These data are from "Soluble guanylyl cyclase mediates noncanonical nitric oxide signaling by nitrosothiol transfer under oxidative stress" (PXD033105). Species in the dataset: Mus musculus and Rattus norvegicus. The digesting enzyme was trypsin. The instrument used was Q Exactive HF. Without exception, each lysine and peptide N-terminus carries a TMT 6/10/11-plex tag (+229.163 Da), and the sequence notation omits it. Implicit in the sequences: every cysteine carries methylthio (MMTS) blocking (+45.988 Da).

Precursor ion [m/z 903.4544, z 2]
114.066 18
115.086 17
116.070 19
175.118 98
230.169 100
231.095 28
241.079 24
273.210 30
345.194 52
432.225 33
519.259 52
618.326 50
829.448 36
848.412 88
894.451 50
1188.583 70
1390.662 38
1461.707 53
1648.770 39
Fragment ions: {"230.169": "intact tag", "175.118": "y1+", "848.412": "b6+", "1188.583": "y11+", "1461.707": "b12+", "519.259": "b3+", "345.194": "b1+", "894.451": "p-H2O++", "618.326": "b4+", "1390.662": "b11+", "829.448": "y8+", "432.225": "b2+", "231.095": "TE internal"}
Candidate peptides:
1) DSSVTEEGVQEAVAR | firm, 99%
PTMs: only the fixed ones; Theoretical neutral mass: 1804.9006 Da; Precursor mass error: -3.5 ppm; Share of listed intensity explained: 84%; Cleavages seen: 9 of 14; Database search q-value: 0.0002; Protein match: Malonyl-CoA-acyl carrier protein transacylase (Mcat, D3ZPF2); Organism: Rattus norvegicus; Precursor neutral mass: 1804.894 Da